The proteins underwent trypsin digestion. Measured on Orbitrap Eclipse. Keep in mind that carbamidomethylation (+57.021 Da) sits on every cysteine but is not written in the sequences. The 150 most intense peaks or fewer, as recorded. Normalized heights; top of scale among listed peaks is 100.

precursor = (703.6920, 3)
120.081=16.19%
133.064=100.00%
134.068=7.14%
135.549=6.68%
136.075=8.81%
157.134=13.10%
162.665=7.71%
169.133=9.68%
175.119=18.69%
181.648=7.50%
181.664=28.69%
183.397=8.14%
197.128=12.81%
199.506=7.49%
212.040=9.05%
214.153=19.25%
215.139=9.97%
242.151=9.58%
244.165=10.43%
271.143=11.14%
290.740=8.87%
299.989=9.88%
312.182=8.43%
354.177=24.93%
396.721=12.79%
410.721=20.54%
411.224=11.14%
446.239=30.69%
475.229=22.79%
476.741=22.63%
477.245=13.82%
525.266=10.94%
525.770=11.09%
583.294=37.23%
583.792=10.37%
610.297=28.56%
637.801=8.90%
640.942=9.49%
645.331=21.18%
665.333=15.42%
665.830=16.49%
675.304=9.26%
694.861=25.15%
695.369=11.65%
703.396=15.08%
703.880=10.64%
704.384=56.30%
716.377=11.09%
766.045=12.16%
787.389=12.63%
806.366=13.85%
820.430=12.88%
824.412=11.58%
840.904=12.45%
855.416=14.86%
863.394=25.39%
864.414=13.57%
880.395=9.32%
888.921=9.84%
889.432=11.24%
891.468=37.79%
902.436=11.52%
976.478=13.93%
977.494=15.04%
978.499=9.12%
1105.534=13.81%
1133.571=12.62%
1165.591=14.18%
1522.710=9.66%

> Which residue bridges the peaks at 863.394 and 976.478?
With a residue mass of 113.084, leucine or isoleucine (L/I) matches the gap of 113.084.

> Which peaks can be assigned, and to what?
ion	m/z
y2 +PK	244.165
y6	806.366
y7 +G	863.394
y8 +I	976.478
y9 +E	1105.534
y11(2+) +AI	645.331
b7	610.297
b8(2+) +P	354.177
b9 +I	820.430
b9(2+)	410.721
b10 +A	891.468
b10(2+)	446.239
b17(2+)	824.412
y5-NH3	675.304
y19-H2O(2+)	977.494
b9(2+) iso1	411.224

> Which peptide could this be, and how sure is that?
  HGSTLGGPIAIEIGNTEW[Dioxidation]PK (probable, 85%)

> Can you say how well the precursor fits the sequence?
Calculated m/z 703.6919 implies an error of +0.2 ppm.